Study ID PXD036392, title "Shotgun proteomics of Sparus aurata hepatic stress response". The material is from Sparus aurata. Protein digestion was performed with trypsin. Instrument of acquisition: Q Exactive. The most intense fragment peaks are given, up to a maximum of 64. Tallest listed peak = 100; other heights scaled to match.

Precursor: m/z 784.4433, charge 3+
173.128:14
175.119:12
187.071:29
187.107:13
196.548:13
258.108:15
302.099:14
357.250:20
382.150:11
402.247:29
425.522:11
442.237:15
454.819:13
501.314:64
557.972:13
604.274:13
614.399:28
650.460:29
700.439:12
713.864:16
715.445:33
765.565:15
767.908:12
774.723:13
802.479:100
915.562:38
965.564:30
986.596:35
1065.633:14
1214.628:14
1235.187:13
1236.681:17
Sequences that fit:
1. KPLVIVAEDVDGEALSTLVLNR | 0.99
Chemical formula: C104H179N27O34 | Monoisotopic mass: 2350.3108 Da | Explained intensity: 66% | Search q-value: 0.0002 | Order not shown by the fragments: K1-V6, A7-D9, V10-G12, L20-N21
Labelled peaks:
175.12,y1 +R
402.25,y3 +LN
501.31,y4 +V
614.40,y5 +L
715.45,y6 +T
802.48,y7 +S
915.56,y8 +L
986.60,y9 +A
650.46,b6
965.56,b9 +AED
1236.68,b12 +VDG
187.07,internal-GE
258.11,internal-GEA
302.10,internal-DGE